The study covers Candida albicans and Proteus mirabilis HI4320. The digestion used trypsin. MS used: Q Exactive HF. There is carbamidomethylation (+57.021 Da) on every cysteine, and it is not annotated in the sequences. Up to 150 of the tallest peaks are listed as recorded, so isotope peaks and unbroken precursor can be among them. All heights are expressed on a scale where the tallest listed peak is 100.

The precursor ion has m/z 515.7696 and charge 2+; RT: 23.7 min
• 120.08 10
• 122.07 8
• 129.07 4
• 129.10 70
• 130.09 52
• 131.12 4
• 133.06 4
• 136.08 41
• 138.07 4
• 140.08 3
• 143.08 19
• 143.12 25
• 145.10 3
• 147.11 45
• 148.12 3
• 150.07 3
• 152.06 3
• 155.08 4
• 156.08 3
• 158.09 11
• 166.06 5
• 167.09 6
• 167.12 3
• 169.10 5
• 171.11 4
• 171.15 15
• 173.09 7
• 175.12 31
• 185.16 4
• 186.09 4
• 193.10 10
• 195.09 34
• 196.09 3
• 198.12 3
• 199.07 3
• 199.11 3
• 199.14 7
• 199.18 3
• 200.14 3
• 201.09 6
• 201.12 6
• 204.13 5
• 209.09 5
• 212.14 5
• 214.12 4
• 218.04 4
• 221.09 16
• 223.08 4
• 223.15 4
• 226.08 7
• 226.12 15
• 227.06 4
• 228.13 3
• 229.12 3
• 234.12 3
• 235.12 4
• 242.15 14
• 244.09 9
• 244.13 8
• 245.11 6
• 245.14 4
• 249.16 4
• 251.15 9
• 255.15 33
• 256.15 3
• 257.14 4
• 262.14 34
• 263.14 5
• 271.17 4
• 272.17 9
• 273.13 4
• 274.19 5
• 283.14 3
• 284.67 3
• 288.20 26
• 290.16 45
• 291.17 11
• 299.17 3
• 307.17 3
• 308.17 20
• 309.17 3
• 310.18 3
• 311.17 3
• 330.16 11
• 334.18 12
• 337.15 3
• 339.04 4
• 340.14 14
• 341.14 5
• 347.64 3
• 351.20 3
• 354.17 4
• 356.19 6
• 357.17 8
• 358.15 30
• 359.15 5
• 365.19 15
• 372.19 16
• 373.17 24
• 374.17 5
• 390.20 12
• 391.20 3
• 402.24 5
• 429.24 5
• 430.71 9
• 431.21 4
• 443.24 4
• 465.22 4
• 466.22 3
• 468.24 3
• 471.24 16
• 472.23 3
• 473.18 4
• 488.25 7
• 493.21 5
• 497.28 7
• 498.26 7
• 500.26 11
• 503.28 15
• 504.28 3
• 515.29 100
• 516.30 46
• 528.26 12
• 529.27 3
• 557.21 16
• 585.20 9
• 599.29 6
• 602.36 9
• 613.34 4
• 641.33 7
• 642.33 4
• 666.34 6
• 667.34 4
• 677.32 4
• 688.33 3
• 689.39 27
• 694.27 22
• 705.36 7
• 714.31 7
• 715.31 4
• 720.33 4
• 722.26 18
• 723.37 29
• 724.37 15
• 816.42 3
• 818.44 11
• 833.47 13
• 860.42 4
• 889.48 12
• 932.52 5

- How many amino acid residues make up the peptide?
  Length: 9 residues.

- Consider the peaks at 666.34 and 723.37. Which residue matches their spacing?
  Observed 57.03, residue mass 57.02, matched to glycine (G).

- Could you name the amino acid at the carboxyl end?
  Lysine, i.e. K.

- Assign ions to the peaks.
  129.10 is y1-H2O | 130.09 is y1-NH3 | 136.08 is immonium Y | 143.12 is a2 | 147.11 is y1 | 148.12 is y1 13C | 171.11 is b2 | 244.13 is y2-H2O | 245.11 is y2-NH3 | 262.14 is y2 | 263.14 is y2 13C | 290.16 is b3-H2O | 308.17 is b3 | 309.17 is b3 13C | 334.18 is int. GYL | 357.17 is int. LQD | 358.15 is int. HGY | 359.15 is int. HGY 13C | 365.19 is b4 | 372.19 is y3-H2O | 373.17 is y3-NH3 | 374.17 is y3-NH3 13C | 390.20 is y3 | 391.20 is y3 13C | 430.71 is y7 2+ | 431.21 is y7 2+ 13C | 471.24 is int. LHGY | 500.26 is a5 | 503.28 is y4 | 528.26 is b5 | 529.27 is b5 13C | 641.33 is b6 | 642.33 is b6 13C | 666.34 is y5 | 667.34 is y5 13C | 705.36 is y6-H2O | 723.37 is y6 | 724.37 is y6 13C | 860.42 is y7

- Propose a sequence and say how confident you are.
  GLHGYLQDK
P(correct): 0.99
Likely co-fragmented peptide: AAAESSIQVR, 2+, precursor 516.28. Ions: 143.08 is b2 | 175.12 is y1 | 214.12 is b3 | 274.19 is y2 | 402.24 is y3 | 689.39 is y6 | 818.44 is y7 | 889.48 is y8